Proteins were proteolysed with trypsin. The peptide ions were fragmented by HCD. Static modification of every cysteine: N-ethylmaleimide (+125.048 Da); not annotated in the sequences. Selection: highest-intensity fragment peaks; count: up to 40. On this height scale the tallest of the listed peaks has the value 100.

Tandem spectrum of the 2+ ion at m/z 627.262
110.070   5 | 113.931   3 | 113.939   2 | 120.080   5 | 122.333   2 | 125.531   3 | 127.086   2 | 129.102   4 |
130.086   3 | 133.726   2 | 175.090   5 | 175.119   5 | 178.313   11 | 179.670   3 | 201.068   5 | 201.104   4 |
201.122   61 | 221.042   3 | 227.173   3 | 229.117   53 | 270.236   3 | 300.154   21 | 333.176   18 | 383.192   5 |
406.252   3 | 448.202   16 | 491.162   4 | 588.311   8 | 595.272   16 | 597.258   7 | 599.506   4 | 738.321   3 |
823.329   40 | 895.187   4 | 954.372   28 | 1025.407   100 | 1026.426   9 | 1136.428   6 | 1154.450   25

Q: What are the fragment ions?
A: 333.176: y3; 448.202: y4; 595.272: y5; 823.329: y6; 954.372: y7; 1025.407: y8; 1154.450: y9; 229.117: b2; 300.154: b3; 129.102: y1-H2O; 130.086: y1-NH3; 1136.428: y9-H2O; 201.122: a2; 491.162: int(CFD); 120.080: F immonium

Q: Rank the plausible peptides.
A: VEAMCFDGEK - 99%

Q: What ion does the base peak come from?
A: The ion y8 accounts for m/z 1025.407: the last 8 residues (AMCFDGEK), charge 1+.

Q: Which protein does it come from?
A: Eukaryotic translation initiation factor 1A (RHTO0S_01e07426g, A0A061ADZ8, Rhodotorula toruloides), residues 47 to 56 (not unique: other genes encoding it, 3).

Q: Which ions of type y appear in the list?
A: y3, y4, y5, y6, y7, y8 and y9.